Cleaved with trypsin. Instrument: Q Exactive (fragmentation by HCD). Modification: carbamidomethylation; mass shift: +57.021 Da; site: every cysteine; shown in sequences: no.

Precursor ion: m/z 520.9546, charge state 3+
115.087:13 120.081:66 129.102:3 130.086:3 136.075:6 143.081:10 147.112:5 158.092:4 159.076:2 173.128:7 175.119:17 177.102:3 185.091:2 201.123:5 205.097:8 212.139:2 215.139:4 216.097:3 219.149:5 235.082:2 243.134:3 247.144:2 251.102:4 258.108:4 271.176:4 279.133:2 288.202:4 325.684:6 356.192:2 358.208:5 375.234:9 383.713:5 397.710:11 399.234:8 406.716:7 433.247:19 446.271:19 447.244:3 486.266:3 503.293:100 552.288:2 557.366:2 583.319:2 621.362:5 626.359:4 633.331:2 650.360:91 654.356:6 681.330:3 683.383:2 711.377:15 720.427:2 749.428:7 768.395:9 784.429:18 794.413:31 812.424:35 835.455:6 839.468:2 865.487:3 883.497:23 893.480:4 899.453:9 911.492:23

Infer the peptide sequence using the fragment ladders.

Neutral precursor mass: 1559.842 Da, from m/z 520.9546 at charge 3+.

Here is the y series, read from the C-terminus and starting from water plus a proton (19.018):
y1 175.119: +156.101 = R
y2 288.202: +113.083 = L/I
y3 375.234: +87.032 = S
y4 446.271: +71.037 = A
y5 503.293: +57.022 = G
y6 650.360: +147.067 = F
y7 749.428: +99.068 = V
From: last y ion; to: whole peptide (MH+); difference: 811.42 = a stretch that the mass alone does not identify

b ladder as read from the N-terminus, with a proton (1.007) as the base:
b2 243.134: +242.127 = possibly E + L/I, or K + N
b3 399.234: +156.100 = R
b5 583.319: +184.085 = possibly P + S
b6 654.356: +71.037 = A
b7 711.377: +57.021 = G
b8 812.424: +101.047 = T
b9 911.492: +99.068 = V

Combined: (242.127 Da)R(184.085 Da)AGTVFGASLR. These steps give only the mass of each gap. L is written for L/I.

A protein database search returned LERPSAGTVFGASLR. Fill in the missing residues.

LE weighs 242.127, for the gap of 242.127.
PS weighs 184.085, for the gap of 184.085.
Its calculated mass is 1559.842 Da, and the precursor gives 1559.842.

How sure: 99%
Annotation: 175.119 = y1; 288.202 = y2; 375.234 = y3; 446.271 = y4; 503.293 = y5; 650.360 = y6; 325.684 = y6 2+; 749.428 = y7; 243.134 = b2; 399.234 = b3; 583.319 = b5; 654.356 = b6; 711.377 = b7; 356.192 = b7 2+; 812.424 = b8; 406.716 = b8 2+; 911.492 = b9; 158.092 = y1-NH3; 271.176 = y2-NH3; 358.208 = y3-NH3; 486.266 = y5-NH3; 633.331 = y6-NH3; 794.413 = b8-H2O; 397.710 = b8-H2O 2+; 893.480 = b9-H2O; 447.244 = b9-H2O 2+; 215.139 = a2; 626.359 = a6; 683.383 = a7; 883.497 = a9; 159.076 = int SA; 173.128 = int TV-CO; 177.102 = int FG-CO; 185.091 = int PS; 201.123 = int TV; 205.097 = int FG; 216.097 = int SAG; 219.149 = int VF-CO; 247.144 = int VF; 120.081 = imm. F
Probable second peptide in the scan: AADYTM[Oxidation]LIK, 2+, precursor 521.27. Ions: 143.081 = b2; 147.112 = y1; 258.108 = b3; 621.362 = y5; 784.429 = y6; 899.453 = y7